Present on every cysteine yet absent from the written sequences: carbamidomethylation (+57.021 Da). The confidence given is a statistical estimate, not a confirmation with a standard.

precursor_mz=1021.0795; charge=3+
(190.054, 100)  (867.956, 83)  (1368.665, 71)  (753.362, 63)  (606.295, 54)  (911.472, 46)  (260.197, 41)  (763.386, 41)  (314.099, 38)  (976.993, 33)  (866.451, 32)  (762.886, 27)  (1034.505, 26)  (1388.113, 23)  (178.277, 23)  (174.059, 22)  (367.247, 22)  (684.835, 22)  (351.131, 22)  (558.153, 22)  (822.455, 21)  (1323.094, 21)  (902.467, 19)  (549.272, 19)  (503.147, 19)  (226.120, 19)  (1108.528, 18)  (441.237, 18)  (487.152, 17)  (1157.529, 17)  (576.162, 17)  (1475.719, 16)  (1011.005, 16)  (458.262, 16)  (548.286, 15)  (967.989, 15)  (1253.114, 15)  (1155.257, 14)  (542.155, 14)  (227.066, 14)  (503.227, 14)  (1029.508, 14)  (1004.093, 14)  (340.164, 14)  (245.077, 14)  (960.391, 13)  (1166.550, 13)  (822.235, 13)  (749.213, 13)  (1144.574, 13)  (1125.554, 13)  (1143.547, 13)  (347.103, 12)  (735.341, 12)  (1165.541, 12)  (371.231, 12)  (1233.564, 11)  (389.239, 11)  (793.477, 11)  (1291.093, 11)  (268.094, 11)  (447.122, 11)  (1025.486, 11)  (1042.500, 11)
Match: [Acetyl]-M[Oxidation]EDS[Phospho]MDM[Oxidation]DMSPLRPQNYLFGCELK (more likely than not, 65%); or [Acetyl]-M[Oxidation]EDS[Phospho]MDMDM[Oxidation]SPLRPQNYLFGCELK (less likely, 15%); or [Acetyl]-MEDS[Phospho]M[Oxidation]DM[Oxidation]DMSPLRPQNYLFGCELK (less likely, 10%); or [Acetyl]-M[Oxidation]EDS[Phospho]M[Oxidation]DMDMSPLRPQNYLFGCELK (less likely, 5%)
The site of the modification is ambiguous.
Explained peaks, assuming the first: 190.05 (b1) | 867.96 (y14²⁺) | 1368.67 (y11) | 753.36 (y6) | 606.30 (y5) | 911.47 (y15²⁺) | 260.20 (y2) | 763.39 (int. PQNYLF) | 976.99 (y16²⁺) | 866.45 (y7) | 762.89 (y12²⁺) | 1034.51 (y17²⁺) | 367.25 (int. PLR) | 684.84 (y11²⁺) | 1323.09 (y22-H3PO4²⁺) | 902.47 (y15-H2O²⁺) | 549.27 (y4) | 503.15 (b4-H3PO4) | 226.12 (int. PQ) | 967.99 (y16-H2O²⁺) | 227.07 (int. ED-H2O) | 503.23 (int. PQNY) | 1029.51 (y8) | 340.16 (int. PQN) | 245.08 (int. ED) | 749.21 (b6-H3PO4) | 1143.55 (y9) | 347.10 (int. GCE) | 1165.54 (y19²⁺) | 371.23 (y3-H2O) | 389.24 (y3)

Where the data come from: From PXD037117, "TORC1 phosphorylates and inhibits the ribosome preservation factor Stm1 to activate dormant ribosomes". The study's record names Saccharomyces cerevisiae and Homo sapiens. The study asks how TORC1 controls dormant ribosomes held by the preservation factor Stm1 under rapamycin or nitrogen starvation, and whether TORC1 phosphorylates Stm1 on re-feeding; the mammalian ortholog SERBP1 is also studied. Experimental condition: extract: phosphopeptides (Fe(III)-IMAC enrichment). Mass spectrometer: Orbitrap Fusion Lumos.